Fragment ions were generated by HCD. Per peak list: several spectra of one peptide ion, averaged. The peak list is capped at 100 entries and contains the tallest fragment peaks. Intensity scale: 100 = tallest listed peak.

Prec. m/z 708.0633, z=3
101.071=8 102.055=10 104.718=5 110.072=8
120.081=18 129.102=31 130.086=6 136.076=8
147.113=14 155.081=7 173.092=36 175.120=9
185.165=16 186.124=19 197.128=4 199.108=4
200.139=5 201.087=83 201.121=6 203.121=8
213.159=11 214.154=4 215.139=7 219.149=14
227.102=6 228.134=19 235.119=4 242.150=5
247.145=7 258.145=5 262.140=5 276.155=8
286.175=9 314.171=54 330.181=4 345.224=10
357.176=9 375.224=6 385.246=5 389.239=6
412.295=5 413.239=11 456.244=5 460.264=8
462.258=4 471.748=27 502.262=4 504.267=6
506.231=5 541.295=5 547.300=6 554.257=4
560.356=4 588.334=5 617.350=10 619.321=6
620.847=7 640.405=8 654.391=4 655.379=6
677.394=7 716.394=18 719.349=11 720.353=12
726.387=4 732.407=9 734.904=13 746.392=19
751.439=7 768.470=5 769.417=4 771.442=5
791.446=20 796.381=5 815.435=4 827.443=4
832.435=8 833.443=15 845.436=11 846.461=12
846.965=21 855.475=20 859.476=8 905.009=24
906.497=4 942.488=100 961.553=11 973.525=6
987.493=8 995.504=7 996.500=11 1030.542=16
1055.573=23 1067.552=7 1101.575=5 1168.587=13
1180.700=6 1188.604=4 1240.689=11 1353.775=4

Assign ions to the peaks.
101.071 → imm. Q
102.055 → imm. E
129.102 → y1-18
130.086 → y1-17
147.113 → y1
173.092 → a2
185.165 → int(IV-28)
186.124 → int(GK)
199.108 → int(PE-28)
200.139 → int(VQ-28)
201.087 → b2
213.159 → int(IV)
214.154 → int(QL-28)
227.102 → int(PE)
228.134 → int(VQ)
242.150 → int(QL)
258.145 → y2-18
276.155 → y2
286.175 → a3
314.171 → b3
357.176 → int(QLD)
385.246 → a4
389.239 → y3
412.295 → int(LGKL)
413.239 → b4
456.244 → int(VQLD)
471.748 → y9^2
541.295 → b5
554.257 → int(PEGAQA)
588.334 → y5
620.847 → y12^2
677.394 → y13^2
716.394 → y7
726.387 → y14-17^2
732.407 → b14^2
734.904 → y14^2
791.446 → y15^2
845.436 → y8
846.965 → y16-17^2
855.475 → y16^2
905.009 → y17^2
942.488 → y9
961.553 → y18^2
1055.573 → y10
1180.700 → b11
1240.689 → y12
1353.775 → y13

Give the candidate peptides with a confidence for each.
AEIVQLDLGKLPEGAQALEK
Conf.: near certain

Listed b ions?
b2, b3, b4, b5, b11 and b14.

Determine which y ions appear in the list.
y1, y2, y3, y5, y7, y8, y9, y10, y12, y13, y14, y15, y16, y17 and y18.